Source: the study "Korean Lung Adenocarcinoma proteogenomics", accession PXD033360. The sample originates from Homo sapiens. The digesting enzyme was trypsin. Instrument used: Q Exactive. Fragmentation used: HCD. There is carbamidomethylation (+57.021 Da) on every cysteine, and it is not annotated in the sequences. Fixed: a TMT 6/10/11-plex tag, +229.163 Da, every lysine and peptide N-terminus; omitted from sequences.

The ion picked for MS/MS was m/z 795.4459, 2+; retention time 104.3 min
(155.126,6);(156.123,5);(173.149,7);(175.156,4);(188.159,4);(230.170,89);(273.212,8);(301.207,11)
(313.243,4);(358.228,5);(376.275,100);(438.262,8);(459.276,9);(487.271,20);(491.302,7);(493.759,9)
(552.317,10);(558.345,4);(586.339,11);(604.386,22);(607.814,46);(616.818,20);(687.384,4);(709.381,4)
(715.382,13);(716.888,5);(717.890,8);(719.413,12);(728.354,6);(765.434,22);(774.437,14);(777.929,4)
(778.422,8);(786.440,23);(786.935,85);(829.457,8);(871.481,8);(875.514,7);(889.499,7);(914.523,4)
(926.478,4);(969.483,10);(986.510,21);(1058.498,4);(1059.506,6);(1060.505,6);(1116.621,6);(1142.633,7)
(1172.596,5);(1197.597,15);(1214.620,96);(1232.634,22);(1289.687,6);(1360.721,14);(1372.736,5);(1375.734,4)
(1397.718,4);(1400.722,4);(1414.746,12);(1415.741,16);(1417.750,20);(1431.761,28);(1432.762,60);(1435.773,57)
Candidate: AGEVERDLDK
Chance of being right: 99%
Elemental formula: C62[13C]8H118N16[15N]2O23; Error: -3.4 ppm; Intensity explained: 61%; Bonds covered: 9 of 9; Neutral mass: 1588.877 Da; Order not fixed by the main ion series: none
Ion assignments:
intact tag	230.170
a1	273.212
b1	301.207
b2	358.228
y1	376.275
y5(2+)	438.262
a3	459.276
b3	487.271
y2	491.302
b7(2+)	493.759
y7(2+)	552.317
a4	558.345
b4	586.339
y3	604.386
b9(2+)	607.814
a5	687.384
b5	715.382
y4	719.413
prec-H2O(2+)	786.440
prec-NH3(2+)	786.935
b6	871.481
y5	875.514
b7-NH3	969.483
b7	986.510
b9-NH3	1197.597
b9	1214.620
y9	1289.687